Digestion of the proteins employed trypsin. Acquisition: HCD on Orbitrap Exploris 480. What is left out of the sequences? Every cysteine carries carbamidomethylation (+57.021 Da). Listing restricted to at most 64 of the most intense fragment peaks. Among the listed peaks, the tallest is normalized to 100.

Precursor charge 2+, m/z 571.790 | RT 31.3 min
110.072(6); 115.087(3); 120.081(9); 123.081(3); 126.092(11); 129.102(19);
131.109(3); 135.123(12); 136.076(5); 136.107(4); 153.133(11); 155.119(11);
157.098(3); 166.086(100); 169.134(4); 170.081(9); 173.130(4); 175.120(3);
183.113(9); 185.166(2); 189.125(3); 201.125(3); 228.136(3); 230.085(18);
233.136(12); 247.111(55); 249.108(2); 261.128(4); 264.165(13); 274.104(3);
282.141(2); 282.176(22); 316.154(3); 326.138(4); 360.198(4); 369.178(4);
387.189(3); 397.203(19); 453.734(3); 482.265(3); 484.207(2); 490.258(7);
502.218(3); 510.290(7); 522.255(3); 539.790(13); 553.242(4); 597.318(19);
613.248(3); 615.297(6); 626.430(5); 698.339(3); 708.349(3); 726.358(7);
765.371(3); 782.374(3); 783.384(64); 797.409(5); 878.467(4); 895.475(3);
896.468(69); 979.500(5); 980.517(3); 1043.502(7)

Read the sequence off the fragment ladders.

The precursor ion (m/z 571.790, charge 2+) has a neutral mass of 1141.565 Da.

y-ion ladder, read starting at the C-terminus, from H2O plus a proton (19.018):
y1 153.133: +134.115 = K(+6.02)
y2 282.176: +129.043 = E
y3 397.203: +115.027 = D
y4 510.290: +113.087 = L/I
y5 597.318: +87.028 = S
y6 726.358: +129.040 = E
y7 783.384: +57.026 = G
y8 896.468: +113.084 = L/I
y9 1043.502: +147.034 = M(+15.99)
What remains between the final y ion and the whole peptide (MH+)? 99.07 = V

b ladder from the N-terminus, baseline proton = 1.007:
b2 247.111: +246.104 = possibly M(+15.99) + V
b3 360.198: +113.087 = L/I

For the matched peptide, VM[Oxidation]IGESIDEK[Label:13C(6)], the calculated mass is 1141.563 Da. These steps cannot tell L from I.

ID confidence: 0.99
Assigned peaks: 135.12: y1-H2O, 136.11: y1-NH3, 153.13: y1, 173.13: SI-CO internal, 183.11: b2-CH4SO, 201.13: SI internal, 247.11: b2, 261.13: M[Oxidation]I internal, 264.17: y2-H2O, 274.10: GES internal, 282.18: y2, 360.20: b3, 387.19: IGES internal, 397.20: y3, 482.27: b5-CH4SO, 490.26: y9-CH4SO++, 510.29: y4, 522.26: y9++, 539.79: p-CH4SO++, 597.32: y5, 708.35: y6-H2O, 726.36: y6, 765.37: y7-H2O, 783.38: y7, 797.41: b8-CH4SO, 896.47: y8, 979.50: y9-CH4SO, 1043.50: y9